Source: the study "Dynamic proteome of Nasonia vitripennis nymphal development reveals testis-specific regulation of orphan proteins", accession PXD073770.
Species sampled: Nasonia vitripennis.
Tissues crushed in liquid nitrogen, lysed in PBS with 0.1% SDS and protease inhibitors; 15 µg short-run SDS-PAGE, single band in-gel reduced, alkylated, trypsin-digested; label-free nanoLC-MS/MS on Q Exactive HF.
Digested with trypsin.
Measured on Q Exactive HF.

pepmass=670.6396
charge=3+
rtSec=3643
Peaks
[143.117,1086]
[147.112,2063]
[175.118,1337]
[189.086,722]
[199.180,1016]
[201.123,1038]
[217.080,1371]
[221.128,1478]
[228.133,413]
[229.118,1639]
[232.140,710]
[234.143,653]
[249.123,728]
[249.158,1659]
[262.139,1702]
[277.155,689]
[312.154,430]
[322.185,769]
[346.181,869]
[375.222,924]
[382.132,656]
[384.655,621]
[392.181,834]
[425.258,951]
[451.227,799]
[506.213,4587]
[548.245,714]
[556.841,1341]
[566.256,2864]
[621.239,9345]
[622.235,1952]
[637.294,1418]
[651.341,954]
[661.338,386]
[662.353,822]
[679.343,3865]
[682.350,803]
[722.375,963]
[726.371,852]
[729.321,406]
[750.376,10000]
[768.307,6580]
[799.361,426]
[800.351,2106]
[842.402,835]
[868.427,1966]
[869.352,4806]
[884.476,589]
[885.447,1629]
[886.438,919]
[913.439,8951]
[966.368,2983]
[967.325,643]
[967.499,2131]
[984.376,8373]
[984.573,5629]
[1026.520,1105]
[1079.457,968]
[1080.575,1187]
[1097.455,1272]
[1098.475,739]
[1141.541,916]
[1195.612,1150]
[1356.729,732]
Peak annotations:
- y1, 175.118
- internal-DT-28, 189.086
- internal-DI-28, 201.123
- internal-DT, 217.080
- internal-TF-28, 221.128
- internal-DI, 229.118
- y2, 232.140
- internal-TF, 249.123
- internal-YI-28, 249.158
- internal-YI, 277.155
- b3, 322.185
- y3, 346.181
- internal-HED, 382.132
- y6^2, 384.655
- internal-YID, 392.181
- b4, 451.227
- y4, 506.213
- b5-18, 548.245
- b5, 566.256
- y5, 621.239
- a6, 651.341
- b6-18, 661.338
- b6, 679.343
- a7, 722.375
- b7, 750.376
- y6, 768.307
- y7, 869.352
- a8, 885.447
- b8, 913.439
- y8-18, 966.368
- y8, 984.376
- b9, 1026.520
- y9-18, 1079.457
- y9, 1097.455
- b10, 1141.541
Candidate peptides: {"LAHEDIAYIDTFDC(cam)NGR": 0.99}
Molecular formula: C86H128N24O30S | Intensity explained: 71% | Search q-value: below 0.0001 | Protein: NADP-dependent oxidoreductase domain-containing protein (A0A7M6UVA9)